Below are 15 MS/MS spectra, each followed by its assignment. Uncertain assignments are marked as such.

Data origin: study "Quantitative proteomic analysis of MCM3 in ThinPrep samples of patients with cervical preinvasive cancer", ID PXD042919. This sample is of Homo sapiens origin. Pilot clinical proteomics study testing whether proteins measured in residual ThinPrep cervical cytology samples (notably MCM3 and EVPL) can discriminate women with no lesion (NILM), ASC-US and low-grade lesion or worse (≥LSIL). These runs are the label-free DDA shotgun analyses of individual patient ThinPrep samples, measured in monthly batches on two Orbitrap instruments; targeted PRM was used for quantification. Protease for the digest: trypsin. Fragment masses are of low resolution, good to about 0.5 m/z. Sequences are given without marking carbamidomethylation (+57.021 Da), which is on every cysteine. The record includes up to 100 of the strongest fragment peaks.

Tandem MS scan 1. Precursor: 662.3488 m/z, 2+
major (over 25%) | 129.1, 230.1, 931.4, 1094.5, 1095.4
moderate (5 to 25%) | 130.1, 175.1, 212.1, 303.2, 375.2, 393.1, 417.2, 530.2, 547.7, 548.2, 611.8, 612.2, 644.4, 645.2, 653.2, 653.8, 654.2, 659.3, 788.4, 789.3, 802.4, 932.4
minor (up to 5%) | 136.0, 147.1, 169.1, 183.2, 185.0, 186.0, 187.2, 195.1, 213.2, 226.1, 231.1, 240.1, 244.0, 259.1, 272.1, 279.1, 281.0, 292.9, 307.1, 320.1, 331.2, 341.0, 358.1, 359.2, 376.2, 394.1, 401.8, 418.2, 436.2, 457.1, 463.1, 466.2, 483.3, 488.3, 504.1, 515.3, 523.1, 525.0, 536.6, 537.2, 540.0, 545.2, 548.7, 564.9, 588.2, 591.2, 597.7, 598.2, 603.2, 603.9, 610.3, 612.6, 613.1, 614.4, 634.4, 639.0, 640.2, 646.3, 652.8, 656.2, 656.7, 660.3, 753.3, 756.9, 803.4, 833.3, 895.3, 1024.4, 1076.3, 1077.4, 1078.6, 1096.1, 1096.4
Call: TKYEE(+14.02)EINKR
Est. probability: 60%
Close rivals: TKYEEE(+14.02)INKR (prob. 20%); TKYE(+14.02)EEINKR (prob. 5%)
The doubt is over which residue is modified.
Protein match: Keratin, type II cytoskeletal 4 (KRT4, P19013) | Residues: 225-234
Explained peaks, taking the likeliest candidate: {"136.0": "imm. Y", "175.1": "y1", "212.1": "b2-H2O", "230.1": "b2", "303.2": "y2", "375.2": "b3-H2O", "393.1": "b3", "394.1": "b3 M+1", "417.2": "y3", "418.2": "y3 M+1", "504.1": "b4-H2O", "530.2": "y4", "547.7": "y8++", "611.8": "y9++", "653.2": "p-H2O++", "659.3": "y5", "660.3": "y5 M+1", "802.4": "y6", "803.4": "y6 M+1", "931.4": "y7", "932.4": "y7 M+1", "1077.4": "y8-NH3", "1078.6": "y8-NH3 M+1", "1094.5": "y8", "1095.4": "y8 M+1"}

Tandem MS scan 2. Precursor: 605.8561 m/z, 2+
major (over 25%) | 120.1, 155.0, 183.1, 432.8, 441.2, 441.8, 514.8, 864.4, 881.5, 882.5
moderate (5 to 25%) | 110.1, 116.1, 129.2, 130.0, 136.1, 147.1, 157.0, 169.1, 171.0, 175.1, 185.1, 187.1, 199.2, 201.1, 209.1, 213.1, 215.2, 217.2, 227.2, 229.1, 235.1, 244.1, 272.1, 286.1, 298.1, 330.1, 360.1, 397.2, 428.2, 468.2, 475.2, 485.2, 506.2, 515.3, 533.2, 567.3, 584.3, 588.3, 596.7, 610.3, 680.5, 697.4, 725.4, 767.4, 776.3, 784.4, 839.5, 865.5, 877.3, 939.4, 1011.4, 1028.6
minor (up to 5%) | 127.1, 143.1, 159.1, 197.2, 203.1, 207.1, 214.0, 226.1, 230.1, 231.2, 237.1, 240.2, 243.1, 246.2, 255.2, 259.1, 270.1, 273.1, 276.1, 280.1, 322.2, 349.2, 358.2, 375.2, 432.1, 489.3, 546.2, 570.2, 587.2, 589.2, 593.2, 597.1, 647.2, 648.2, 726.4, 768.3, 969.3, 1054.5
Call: Q(+0.98)AARRLELPR
Est. probability: 90%
Close rivals: none in contention
Modified residues: deamidation on Q1 | Calculated mass: 1209.6942 Da | Precursor mass error: +2.8 ppm | Backbone bonds with an ion: 5 of 9 | Protein match: TraB domain-containing protein (TRABD, Q9H4I3) | Residues: 269-278
Explained peaks: {"175.1": "y1", "183.1": "b2-H2O", "201.1": "b2", "244.1": "a3", "272.1": "b3 or y2", "428.2": "b4", "567.3": "b5-NH3", "584.3": "b5", "680.5": "b6-NH3", "697.4": "b6"}

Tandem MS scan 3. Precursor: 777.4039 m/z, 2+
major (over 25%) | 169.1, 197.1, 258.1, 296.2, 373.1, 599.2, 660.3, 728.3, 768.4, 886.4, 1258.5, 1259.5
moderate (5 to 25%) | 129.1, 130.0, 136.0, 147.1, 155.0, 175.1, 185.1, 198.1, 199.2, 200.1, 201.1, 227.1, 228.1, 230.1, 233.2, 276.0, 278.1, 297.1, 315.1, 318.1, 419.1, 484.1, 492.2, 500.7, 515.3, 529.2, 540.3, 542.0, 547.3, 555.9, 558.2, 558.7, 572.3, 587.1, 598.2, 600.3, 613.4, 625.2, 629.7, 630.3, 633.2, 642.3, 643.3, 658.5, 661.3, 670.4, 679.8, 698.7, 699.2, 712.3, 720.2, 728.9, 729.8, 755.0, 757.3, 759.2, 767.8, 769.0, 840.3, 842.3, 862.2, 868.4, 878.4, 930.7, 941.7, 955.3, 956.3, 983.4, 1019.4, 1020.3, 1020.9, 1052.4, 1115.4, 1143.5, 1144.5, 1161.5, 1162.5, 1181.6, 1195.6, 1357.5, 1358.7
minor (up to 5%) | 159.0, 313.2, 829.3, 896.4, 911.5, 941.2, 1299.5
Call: VPVPGYTKLPEPCP
Est. probability: 99%
Close rivals: none in contention
Modified residues: only the fixed ones | Calculated mass: 1552.7960 Da | Precursor mass error: -1.7 ppm | Backbone bonds with an ion: 10 of 13 | Protein match: Small proline-rich protein 3 (SPRR3, Q9UBC9) | Residues: 141-154
Explained peaks: {"136.0": "imm. Y", "169.1": "a2", "197.1": "b2", "258.1": "y2-H2O", "276.0": "y2", "278.1": "b3-H2O", "296.2": "b3", "373.1": "y3", "484.1": "y4-H2O", "572.3": "y10-H2O++", "599.2": "y5", "600.3": "y5 M+1", "613.4": "b6", "629.7": "y11++", "712.3": "y6", "728.3": "y13++", "768.4": "p-H2O++", "840.3": "y7", "842.3": "b8", "1143.5": "y10-H2O", "1161.5": "y10", "1162.5": "y10 M+1", "1181.6": "b11", "1258.5": "y11", "1259.5": "y11 M+1", "1357.5": "y12", "1358.7": "y12 M+1"}

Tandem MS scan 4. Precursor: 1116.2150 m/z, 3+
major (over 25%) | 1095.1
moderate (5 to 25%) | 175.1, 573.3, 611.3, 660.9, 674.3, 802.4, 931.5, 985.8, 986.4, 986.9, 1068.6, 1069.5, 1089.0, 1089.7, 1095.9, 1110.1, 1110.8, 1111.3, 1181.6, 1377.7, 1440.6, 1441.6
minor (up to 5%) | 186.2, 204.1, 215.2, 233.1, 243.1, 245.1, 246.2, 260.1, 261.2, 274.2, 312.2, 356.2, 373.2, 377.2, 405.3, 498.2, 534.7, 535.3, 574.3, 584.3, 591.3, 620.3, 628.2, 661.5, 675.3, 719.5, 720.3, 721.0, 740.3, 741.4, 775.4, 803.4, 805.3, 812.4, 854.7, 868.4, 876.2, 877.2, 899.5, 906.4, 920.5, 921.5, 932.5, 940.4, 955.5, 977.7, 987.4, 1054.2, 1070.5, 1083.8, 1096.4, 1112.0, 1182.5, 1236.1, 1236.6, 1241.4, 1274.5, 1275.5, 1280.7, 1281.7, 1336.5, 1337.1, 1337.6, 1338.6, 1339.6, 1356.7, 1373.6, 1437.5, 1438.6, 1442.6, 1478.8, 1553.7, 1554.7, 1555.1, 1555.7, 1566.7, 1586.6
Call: RM(+15.99)PCAEDYLSVVLN(+0.98)QLCVLHEKTPVSDR
Est. probability: 55%
Close rivals: RM(+15.99)PCAEDYLSVVLNQ(+0.98)LCVLHEKTPVSDR (prob. 30%)
The doubt is over which residue is modified.
Protein match: Albumin (ALB, P02768) | Residues: 469-496
Explained peaks, taking the likeliest candidate: {"175.1": "y1", "373.2": "a3", "377.2": "y3", "573.3": "y5", "574.3": "y5 M+1", "674.3": "y6", "675.3": "y6 M+1", "802.4": "y7", "803.4": "y7 M+1", "876.2": "b7", "877.2": "b7 M+1", "931.5": "y8", "932.5": "y8 M+1", "955.5": "y16++", "1068.6": "y9", "1069.5": "y9 M+1", "1110.1": "p-H2O+++", "1181.6": "y10", "1182.5": "y10 M+1", "1280.7": "y11", "1337.1": "b22++", "1338.6": "b11", "1339.6": "b11 M+1", "1440.6": "y12", "1441.6": "y12 M+1"}

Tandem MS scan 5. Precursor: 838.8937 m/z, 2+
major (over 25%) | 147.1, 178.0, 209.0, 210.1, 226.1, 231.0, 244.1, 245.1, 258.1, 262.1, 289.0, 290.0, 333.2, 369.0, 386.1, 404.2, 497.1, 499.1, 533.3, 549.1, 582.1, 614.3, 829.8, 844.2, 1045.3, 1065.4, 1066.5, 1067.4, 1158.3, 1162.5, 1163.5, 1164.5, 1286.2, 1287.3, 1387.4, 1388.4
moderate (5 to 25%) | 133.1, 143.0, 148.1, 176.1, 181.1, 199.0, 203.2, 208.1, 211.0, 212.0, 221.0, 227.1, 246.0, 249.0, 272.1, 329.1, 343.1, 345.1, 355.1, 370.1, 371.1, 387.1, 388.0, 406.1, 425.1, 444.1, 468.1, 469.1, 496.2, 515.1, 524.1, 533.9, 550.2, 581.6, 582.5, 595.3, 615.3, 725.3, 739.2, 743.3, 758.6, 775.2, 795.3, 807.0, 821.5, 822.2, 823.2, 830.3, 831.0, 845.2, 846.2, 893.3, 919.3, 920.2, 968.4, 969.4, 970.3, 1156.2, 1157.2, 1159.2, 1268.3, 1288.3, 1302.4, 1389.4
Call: Q(+0.98)PCQPPPQEPCIPK
Est. probability: 65%
Close rivals: QPCQ(+0.98)PPPQEPCIPK (prob. 30%)
The doubt is over which residue is modified.
Explained peaks, taking the likeliest candidate: {"147.1": "y1", "199.0": "a2", "209.0": "b2-H2O", "210.1": "b2-NH3", "226.1": "y2-H2O", "244.1": "y2", "369.0": "b3-H2O", "497.1": "b4-H2O", "499.1": "y4-H2O", "515.1": "b4", "533.3": "y9++", "595.3": "b5-NH3", "614.3": "y5", "615.3": "y5 M+1", "725.3": "y6-H2O", "743.3": "y6", "829.8": "p-H2O++", "968.4": "y8", "1045.3": "b9-H2O", "1065.4": "y9", "1162.5": "y10", "1302.4": "b11-H2O"}

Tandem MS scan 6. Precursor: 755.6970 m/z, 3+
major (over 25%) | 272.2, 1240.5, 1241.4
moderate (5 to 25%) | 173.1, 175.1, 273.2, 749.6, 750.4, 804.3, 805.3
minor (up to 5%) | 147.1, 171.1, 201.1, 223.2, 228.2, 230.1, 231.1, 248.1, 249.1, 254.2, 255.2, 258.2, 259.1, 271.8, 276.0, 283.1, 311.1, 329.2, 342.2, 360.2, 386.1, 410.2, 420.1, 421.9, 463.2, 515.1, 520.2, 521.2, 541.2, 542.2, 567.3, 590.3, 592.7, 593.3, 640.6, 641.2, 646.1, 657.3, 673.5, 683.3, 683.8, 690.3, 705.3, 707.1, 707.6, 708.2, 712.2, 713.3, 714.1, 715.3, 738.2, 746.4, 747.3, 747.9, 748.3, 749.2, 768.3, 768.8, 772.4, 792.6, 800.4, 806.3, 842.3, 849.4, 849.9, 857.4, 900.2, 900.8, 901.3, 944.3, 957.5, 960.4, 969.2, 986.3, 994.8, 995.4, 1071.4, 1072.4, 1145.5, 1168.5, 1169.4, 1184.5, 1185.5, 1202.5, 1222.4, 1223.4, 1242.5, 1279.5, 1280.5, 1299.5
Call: SIQHTYHVDINDHDWTRK
Est. probability: 90%
Close rivals: none in contention
Modified residues: none | Calculated mass: 2264.0723 Da | Precursor mass error: -1.4 ppm | Backbone bonds with an ion: 6 of 17 | Protein match: Semenogelin-2 (SEMG2, Q02383) | Residues: 64-81
Explained peaks: {"173.1": "a2", "201.1": "b2", "311.1": "b3-H2O", "541.2": "b9++", "590.3": "y4", "592.7": "y9++", "705.3": "y5", "842.3": "y6", "969.2": "y15++"}

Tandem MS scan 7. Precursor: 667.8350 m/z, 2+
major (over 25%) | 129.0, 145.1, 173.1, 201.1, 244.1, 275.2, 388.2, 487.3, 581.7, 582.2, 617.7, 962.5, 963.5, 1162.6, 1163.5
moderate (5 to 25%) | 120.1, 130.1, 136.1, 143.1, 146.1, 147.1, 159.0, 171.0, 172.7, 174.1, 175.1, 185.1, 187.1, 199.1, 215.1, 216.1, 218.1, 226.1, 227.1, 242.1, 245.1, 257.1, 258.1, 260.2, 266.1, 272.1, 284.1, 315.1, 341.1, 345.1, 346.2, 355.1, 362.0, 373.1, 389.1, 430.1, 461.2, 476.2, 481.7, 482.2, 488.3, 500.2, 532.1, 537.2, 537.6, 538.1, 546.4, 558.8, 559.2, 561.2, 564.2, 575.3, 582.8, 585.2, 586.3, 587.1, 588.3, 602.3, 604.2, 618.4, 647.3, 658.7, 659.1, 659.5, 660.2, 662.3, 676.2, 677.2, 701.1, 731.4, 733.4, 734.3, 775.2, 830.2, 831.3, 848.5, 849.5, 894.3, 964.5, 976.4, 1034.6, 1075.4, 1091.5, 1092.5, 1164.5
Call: KMVKDQ(+0.98)QEAEK
Est. probability: 80%
Close rivals: KMVKDQQ(+0.98)EAEK (prob. 5%)
The doubt is over which residue is modified.
Protein match: Cytoplasmic dynein 1 heavy chain 1 (DYNC1H1, Q14204) | Residues: 3242-3252
Explained peaks, taking the likeliest candidate: {"129.0": "y1-H2O", "147.1": "y1", "242.1": "b2-H2O", "260.2": "b2", "476.2": "y4", "487.3": "b4", "602.3": "b5", "604.2": "y5", "659.1": "p-H2O++", "731.4": "b6", "733.4": "y6", "734.3": "y6 M+1", "848.5": "y7", "849.5": "y7 M+1", "976.4": "y8", "1075.4": "y9"}

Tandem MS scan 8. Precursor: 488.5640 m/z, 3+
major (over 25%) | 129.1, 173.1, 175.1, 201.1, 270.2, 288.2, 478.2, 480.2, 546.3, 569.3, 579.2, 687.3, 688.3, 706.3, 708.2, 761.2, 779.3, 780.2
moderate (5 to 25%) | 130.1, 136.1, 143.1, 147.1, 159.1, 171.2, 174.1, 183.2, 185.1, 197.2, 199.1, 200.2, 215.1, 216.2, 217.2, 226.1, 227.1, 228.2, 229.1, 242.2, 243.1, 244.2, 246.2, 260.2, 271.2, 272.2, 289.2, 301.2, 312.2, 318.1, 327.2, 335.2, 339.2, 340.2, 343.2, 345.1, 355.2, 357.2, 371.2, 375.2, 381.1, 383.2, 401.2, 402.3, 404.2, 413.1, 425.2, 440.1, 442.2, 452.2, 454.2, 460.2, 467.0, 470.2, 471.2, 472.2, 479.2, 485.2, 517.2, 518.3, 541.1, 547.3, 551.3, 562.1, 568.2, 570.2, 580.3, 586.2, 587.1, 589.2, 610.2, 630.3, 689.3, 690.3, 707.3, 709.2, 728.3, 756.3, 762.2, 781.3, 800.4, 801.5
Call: AGLENTVAETE(+14.02)CR
Est. probability: 90%
Close rivals: none in contention
Modified residues: methylation on E11 | Calculated mass: 1462.6722 Da | Precursor mass error: -1.4 ppm | Backbone bonds with an ion: 11 of 12 | Protein match: Keratin, type I cytoskeletal 13 (KRT13, P13646) | Residues: 343-355
Explained peaks: {"129.1": "b2", "175.1": "y1", "242.2": "b3", "335.2": "y2", "343.2": "b7++ or a4", "371.2": "b4", "478.2": "y3", "479.2": "y3 M+1", "485.2": "b5", "579.2": "y4", "580.3": "y4 M+1", "586.2": "b6", "587.1": "b6 M+1", "690.3": "y5-H2O", "708.2": "y5", "709.2": "y5 M+1", "756.3": "b8", "779.3": "y6", "780.2": "y6 M+1"}

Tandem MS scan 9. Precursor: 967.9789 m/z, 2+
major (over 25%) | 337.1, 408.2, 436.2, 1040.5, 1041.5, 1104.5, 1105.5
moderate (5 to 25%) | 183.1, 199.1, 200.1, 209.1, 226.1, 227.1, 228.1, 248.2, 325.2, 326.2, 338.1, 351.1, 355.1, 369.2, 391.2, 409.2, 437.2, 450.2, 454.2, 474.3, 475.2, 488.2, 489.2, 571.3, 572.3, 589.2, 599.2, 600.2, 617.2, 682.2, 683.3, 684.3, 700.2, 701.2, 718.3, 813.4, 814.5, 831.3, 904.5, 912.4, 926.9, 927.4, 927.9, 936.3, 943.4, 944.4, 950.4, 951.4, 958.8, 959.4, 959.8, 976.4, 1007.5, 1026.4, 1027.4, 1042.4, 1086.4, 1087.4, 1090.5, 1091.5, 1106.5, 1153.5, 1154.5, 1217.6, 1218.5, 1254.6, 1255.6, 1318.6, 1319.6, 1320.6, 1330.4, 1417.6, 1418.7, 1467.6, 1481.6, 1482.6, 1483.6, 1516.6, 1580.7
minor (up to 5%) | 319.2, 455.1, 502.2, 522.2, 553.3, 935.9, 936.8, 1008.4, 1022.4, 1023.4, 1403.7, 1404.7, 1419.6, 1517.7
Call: EPQVYTLPPSRE(+14.02)EM(+15.99)TK
Est. probability: 35%
Close rivals: EPQVYTLPPSREE(+14.02)M(+15.99)TK (prob. 35%); EPQVYTLPPSR(+14.02)EEM(+15.99)TK (prob. 20%)
The doubt is over which residue is modified.
Explained peaks, taking the likeliest candidate: {"199.1": "a2", "209.1": "b2-H2O", "248.2": "y2", "337.1": "b3-H2O", "355.1": "b3", "436.2": "b4-H2O", "454.2": "b4", "455.1": "b4 M+1", "589.2": "a5", "599.2": "b5-H2O", "617.2": "b5", "700.2": "b6-H2O", "718.3": "b6", "813.4": "b7-H2O", "831.3": "b7", "1007.5": "y8", "1086.4": "y9-H2O", "1087.4": "y9-NH3", "1104.5": "y9", "1105.5": "y9 M+1", "1217.6": "y10", "1218.5": "y10 M+1", "1318.6": "y11", "1319.6": "y11 M+1", "1481.6": "y12", "1482.6": "y12 M+1", "1580.7": "y13"}

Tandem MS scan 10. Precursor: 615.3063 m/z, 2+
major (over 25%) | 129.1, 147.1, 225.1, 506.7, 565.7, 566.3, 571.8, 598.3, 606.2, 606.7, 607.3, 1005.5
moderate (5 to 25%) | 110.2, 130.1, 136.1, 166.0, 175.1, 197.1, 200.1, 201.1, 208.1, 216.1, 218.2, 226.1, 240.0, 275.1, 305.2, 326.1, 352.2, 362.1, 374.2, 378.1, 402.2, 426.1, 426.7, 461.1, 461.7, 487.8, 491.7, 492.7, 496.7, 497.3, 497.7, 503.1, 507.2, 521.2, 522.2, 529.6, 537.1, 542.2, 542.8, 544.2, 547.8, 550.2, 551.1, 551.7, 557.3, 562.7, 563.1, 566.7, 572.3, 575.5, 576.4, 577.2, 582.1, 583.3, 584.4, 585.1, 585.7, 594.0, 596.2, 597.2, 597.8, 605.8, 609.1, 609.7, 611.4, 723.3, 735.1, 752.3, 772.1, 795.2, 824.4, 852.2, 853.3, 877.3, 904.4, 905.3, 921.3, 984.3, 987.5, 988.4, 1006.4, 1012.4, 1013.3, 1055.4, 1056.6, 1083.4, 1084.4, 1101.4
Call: SHTNR(+14.02)LECAK
Est. probability: 50%
Close rivals: SHTNRLE(+14.02)CAK (prob. 35%)
The doubt is over which residue is modified.
Protein match: Extracellular matrix protein 1 (ECM1, Q16610) | Residues: 225-234
Explained peaks, taking the likeliest candidate: {"110.2": "imm. H", "129.1": "y1-H2O", "147.1": "y1", "197.1": "a2", "200.1": "y2-H2O", "218.2": "y2", "225.1": "b2", "326.1": "b3", "362.1": "b6++", "378.1": "y3", "507.2": "y4", "571.8": "y9++", "606.7": "p-H2O++", "824.4": "a7", "904.4": "y7", "905.3": "y7 M+1", "987.5": "y8-H2O", "1005.5": "y8", "1006.4": "y8 M+1", "1012.4": "b8", "1083.4": "b9", "1084.4": "b9 M+1"}

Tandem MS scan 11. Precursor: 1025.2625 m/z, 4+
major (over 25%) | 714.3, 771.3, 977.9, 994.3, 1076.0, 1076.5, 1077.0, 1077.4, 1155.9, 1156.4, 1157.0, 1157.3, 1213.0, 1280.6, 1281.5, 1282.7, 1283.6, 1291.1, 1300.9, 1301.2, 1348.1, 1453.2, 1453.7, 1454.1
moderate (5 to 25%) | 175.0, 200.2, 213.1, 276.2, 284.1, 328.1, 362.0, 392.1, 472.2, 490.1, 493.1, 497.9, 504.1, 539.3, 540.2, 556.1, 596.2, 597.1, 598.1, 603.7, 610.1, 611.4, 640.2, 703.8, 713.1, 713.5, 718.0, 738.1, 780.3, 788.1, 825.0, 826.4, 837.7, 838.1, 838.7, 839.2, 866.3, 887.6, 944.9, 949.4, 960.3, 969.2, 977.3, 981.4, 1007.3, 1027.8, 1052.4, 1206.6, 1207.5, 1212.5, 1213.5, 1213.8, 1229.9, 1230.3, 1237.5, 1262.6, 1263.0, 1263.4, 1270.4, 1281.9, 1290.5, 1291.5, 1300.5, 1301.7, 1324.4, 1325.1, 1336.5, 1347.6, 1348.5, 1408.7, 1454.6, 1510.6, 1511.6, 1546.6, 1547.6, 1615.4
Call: KAPDAGGCLHADPDLGVLCPTGCQLQE(+14.02)ALLQQERPIR
Est. probability: 35%
Close rivals: KAPDAGGCLHADPDLGVLCPTGCQLQEALLQQE(+14.02)RPIR (prob. 30%); KAPDAGGCLHADPDLGVLCPTGCQLQEALLQQER(+14.02)PIR (prob. 15%)
The doubt is over which residue is modified.
Protein match: Fibrinogen beta chain (FGB, P02675) | Residues: 88-124
Explained peaks, taking the likeliest candidate: {"175.0": "y1", "200.2": "b2", "504.1": "b10++", "540.2": "b6", "718.0": "y18+++", "771.3": "y19+++", "838.1": "b17++", "1007.3": "b10", "1027.8": "y17++", "1076.5": "y18++", "1156.4": "y19++", "1213.0": "y20++", "1229.9": "y33+++", "1291.1": "y22++", "1300.5": "y35+++", "1347.6": "y23++", "1453.7": "y25++", "1510.6": "y26++", "1546.6": "y27++"}

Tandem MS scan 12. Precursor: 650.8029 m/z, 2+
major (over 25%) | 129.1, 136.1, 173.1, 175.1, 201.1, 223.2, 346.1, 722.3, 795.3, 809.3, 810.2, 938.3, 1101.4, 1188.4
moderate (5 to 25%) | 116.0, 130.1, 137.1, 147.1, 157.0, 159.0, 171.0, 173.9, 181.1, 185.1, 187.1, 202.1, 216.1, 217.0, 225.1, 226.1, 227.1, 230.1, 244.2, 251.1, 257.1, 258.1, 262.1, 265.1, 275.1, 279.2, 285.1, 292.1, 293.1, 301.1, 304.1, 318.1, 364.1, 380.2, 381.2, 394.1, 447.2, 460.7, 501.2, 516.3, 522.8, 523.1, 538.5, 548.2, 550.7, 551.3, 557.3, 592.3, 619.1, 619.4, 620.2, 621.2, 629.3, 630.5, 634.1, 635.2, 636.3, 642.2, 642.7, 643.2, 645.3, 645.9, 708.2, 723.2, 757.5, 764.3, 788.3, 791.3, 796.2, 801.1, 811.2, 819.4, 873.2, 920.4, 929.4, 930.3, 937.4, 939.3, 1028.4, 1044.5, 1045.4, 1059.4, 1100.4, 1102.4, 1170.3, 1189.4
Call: ISYQSSSTEE(+14.02)R
Est. probability: 60%
Close rivals: ISYQSSSTE(+14.02)ER (prob. 25%)
The doubt is over which residue is modified.
Explained peaks, taking the likeliest candidate: {"136.1": "imm. Y", "157.0": "y1-H2O", "173.1": "a2", "175.1": "y1", "201.1": "b2", "301.1": "y2-NH3", "318.1": "y2", "346.1": "b3-H2O", "364.1": "b3", "447.2": "y3", "548.2": "y4", "550.7": "y9++", "635.2": "y5", "636.3": "y5 M+1", "722.3": "y6", "723.2": "y6 M+1", "791.3": "y7-H2O", "809.3": "y7", "810.2": "y7 M+1", "920.4": "y8-NH3", "937.4": "y8", "1100.4": "y9"}

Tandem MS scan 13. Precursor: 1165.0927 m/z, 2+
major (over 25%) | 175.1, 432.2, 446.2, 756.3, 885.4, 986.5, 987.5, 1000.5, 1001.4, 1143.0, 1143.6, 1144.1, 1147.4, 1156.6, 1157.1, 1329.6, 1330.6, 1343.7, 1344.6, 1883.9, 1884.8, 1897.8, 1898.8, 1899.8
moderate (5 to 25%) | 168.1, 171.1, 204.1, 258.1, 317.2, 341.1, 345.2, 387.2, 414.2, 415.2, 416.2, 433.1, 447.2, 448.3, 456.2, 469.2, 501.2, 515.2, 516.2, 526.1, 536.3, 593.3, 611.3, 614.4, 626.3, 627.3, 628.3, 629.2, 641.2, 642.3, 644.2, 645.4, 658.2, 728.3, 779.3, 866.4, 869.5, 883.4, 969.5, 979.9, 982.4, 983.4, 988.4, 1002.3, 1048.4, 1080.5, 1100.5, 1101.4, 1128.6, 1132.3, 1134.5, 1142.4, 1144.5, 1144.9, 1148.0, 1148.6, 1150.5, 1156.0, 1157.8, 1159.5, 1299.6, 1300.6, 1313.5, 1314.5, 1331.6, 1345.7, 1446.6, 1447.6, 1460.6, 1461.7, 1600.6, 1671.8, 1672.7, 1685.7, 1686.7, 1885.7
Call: not identified

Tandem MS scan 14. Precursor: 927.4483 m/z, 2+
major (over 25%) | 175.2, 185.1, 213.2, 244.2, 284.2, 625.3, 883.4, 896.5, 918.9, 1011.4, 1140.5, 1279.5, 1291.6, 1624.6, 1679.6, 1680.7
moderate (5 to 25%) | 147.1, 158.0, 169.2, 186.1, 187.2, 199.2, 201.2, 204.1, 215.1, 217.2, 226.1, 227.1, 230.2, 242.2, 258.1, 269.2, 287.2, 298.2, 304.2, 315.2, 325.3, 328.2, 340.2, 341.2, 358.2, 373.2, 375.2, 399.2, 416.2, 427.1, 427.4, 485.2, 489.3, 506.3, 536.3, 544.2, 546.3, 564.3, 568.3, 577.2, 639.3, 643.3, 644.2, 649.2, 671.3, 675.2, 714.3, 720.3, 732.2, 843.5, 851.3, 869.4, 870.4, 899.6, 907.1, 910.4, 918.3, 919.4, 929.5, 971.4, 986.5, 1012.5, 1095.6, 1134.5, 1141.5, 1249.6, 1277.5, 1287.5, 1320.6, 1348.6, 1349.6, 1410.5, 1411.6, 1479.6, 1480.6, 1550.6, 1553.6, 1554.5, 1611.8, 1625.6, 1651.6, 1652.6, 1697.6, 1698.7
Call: VLAE(+14.02)MREQYE(+14.02)AMAER
Est. probability: 85%
Close rivals: none in contention
Modified residues: methylation on E4 and methylation on E10 | Calculated mass: 1852.8812 Da | Precursor mass error: +0.5 ppm | Backbone bonds with an ion: 12 of 14 | Protein match: Keratin, type I cytoskeletal 13 (KRT13, P13646) | Residues: 273-287
Explained peaks: {"158.0": "y1-NH3", "175.2": "y1", "185.1": "a2", "213.2": "b2", "284.2": "b3", "304.2": "y2", "375.2": "y3", "399.2": "a4", "427.4": "b4", "506.3": "y4", "577.2": "y5", "714.3": "b6", "720.3": "y6", "843.5": "b7", "883.4": "y7", "918.9": "p-H2O++", "971.4": "b8", "1011.4": "y8", "1012.5": "y8 M+1", "1134.5": "b9", "1140.5": "y9", "1141.5": "y9 M+1", "1249.6": "a10", "1277.5": "b10", "1279.5": "y10-NH3", "1348.6": "b11", "1349.6": "b11 M+1", "1410.5": "y11-NH3", "1411.6": "y11-NH3 M+1", "1479.6": "b12", "1480.6": "b12 M+1", "1550.6": "b13", "1553.6": "y12-NH3", "1554.5": "y12-NH3 M+1", "1679.6": "b14", "1680.7": "b14 M+1"}

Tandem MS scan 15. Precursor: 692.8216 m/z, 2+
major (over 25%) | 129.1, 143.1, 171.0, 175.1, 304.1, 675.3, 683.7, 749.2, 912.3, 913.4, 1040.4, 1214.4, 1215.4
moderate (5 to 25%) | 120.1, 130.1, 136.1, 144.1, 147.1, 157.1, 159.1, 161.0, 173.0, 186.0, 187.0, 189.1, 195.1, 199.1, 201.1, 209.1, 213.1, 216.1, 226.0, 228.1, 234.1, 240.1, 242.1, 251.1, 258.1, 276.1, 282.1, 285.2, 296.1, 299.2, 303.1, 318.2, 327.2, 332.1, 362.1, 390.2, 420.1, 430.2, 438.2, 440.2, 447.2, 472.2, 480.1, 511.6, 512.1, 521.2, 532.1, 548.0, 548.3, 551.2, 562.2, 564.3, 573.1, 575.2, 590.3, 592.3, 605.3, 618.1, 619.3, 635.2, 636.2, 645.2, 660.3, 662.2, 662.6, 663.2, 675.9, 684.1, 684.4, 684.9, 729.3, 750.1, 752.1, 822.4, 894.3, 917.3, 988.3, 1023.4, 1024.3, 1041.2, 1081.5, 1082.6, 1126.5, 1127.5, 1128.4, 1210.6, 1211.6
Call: GISSQYSNTE(+14.02)ER
Est. probability: 50%
Close rivals: GISSQYSNTEE(+14.02)R (prob. 40%)
The doubt is over which residue is modified.
Protein match: Semenogelin-1 (SEMG1, P04279) | Residues: 154-165
Explained peaks, taking the likeliest candidate: {"136.1": "imm. Y", "143.1": "a2", "157.1": "y1-H2O", "171.0": "b2", "175.1": "y1", "240.1": "b3-H2O", "258.1": "b3", "304.1": "y2", "430.2": "y3-NH3", "447.2": "y3", "548.3": "y4", "564.3": "y9++", "618.1": "b6-H2O", "619.3": "b6-NH3", "636.2": "b6", "645.2": "y5-NH3", "662.2": "y5", "683.7": "p-H2O++", "749.2": "y6", "750.1": "y6 M+1", "894.3": "y7-H2O", "912.3": "y7", "913.4": "y7 M+1", "1023.4": "y8-NH3", "1024.3": "y8-NH3 M+1", "1040.4": "y8", "1041.2": "y8 M+1", "1081.5": "b10", "1127.5": "y9", "1128.4": "y9 M+1", "1214.4": "y10", "1215.4": "y10 M+1"}